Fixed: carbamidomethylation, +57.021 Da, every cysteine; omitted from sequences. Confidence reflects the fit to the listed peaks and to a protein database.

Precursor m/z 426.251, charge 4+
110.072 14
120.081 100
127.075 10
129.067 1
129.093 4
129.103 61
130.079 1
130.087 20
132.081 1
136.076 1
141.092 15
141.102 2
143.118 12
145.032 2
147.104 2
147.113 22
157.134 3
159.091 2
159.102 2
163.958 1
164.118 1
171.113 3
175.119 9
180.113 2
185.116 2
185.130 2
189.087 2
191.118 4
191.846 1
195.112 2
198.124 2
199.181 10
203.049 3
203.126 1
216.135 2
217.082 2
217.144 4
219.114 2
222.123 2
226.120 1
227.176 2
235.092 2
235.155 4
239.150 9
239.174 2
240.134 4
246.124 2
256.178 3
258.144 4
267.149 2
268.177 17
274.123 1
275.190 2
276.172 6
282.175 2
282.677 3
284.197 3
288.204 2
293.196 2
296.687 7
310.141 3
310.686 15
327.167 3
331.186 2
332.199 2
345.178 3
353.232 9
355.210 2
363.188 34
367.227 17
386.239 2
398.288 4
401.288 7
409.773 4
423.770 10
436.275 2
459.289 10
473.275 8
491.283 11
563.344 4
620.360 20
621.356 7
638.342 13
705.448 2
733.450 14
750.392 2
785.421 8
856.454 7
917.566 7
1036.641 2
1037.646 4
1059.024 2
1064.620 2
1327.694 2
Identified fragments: 147.113 = y1 +K, 363.188 = y3 +SE, 491.283 = y4 +K, 785.421 = y6 +FF, 856.454 = y7 +A, 256.178 = b2 +VR, 563.344 = b5 +LGH, 282.175 = b5^2, 620.360 = b6 +G, 310.686 = b6^2, 733.450 = b7 +L, 367.227 = b7^2, 423.770 = b8^2 +L, 917.566 = b9 +A, 459.289 = b9^2, 129.103 = y1-H2O, 130.087 = y1-NH3, 258.144 = y2-H2O, 345.178 = y3-H2O, 473.275 = y4-H2O, 239.150 = b2-NH3, 143.118 = int. LG-CO, 157.134 = int. LA-CO, 171.113 = int. LG, 185.130 = int. LA, 189.087 = int. SE-CO, 191.118 = int. AF-CO, 198.124 = int. KS-H2O, 199.181 = int. LL-CO, 216.135 = int. KS, 217.082 = int. SE, 219.114 = int. AF, 227.176 = int. LL, 276.172 = int. FK, 284.197 = int. GLL, 332.199 = int. LAF, 110.072 = immonium H, 120.081 = immonium F
Suggested sequence: VRLGHGLLAFFKSEK [confident, 99%]
Organism: Homo sapiens; Observed mass: 1700.975 Da; Order taken from the database: V1-R2, L3-H5, S13-E14

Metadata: The sample was sourced from Homo sapiens. Protease for the digest: trypsin. Fragmented by HCD.